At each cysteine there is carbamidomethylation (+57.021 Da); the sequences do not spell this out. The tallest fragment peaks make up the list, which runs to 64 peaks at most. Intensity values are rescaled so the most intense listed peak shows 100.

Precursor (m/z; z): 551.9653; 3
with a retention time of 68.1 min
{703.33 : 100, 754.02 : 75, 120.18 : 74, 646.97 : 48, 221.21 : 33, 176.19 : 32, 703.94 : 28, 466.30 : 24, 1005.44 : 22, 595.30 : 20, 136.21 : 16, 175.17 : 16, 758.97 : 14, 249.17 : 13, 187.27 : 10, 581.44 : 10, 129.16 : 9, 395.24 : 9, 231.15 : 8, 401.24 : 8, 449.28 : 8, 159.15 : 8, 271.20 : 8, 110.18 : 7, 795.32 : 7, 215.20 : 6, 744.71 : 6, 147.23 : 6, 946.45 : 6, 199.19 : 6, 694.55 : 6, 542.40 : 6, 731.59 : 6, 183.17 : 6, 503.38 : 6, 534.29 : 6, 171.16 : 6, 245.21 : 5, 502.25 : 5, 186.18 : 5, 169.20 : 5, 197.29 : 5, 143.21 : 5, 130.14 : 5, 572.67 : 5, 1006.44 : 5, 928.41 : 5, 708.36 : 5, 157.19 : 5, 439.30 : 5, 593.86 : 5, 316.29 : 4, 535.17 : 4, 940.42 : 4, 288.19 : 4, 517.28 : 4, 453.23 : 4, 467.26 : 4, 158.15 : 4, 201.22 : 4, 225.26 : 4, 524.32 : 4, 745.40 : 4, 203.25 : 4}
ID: FTIMRPLSIEAGYR
Match confidence: 99%
Mods: none
Molecular formula: C75H120N20O20S
Share of listed intensity explained: 62%
Bond coverage: 10 of 13
Neutral mass: 1652.874 Da
Residues the ladder does not order: P6-S8, G12-Y13
Fragment ions: immonium F 120.18; immonium Y 136.21; y(1) 175.17; a(2) 221.21; b(2)-18 231.15; b(2) 249.17; y(3) 395.24; y(4)-17 449.28; y(4) 466.30; y(4) isotope 467.26; y(9)^2 503.38; y(10)^2 581.44; y(5) 595.30; y(11)^2 646.97; y(12)^2 703.33; y(6) 708.36; y(13)^2 754.02; b(8) 946.45; y(9) 1005.44; y(9) isotope 1006.44

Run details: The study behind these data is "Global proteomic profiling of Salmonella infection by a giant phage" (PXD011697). Taxonomy: Salmonella phage SPN3US. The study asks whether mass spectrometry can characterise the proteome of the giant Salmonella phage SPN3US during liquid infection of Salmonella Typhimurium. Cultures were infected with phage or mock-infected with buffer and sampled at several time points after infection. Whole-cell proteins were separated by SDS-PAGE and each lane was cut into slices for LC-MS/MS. Sample conditions: material: cells; medium: M9CA medium with glucose. Protein digestion was performed with trypsin. Data acquired on Orbitrap Fusion Lumos. Fragment tolerance: 0.5 m/z.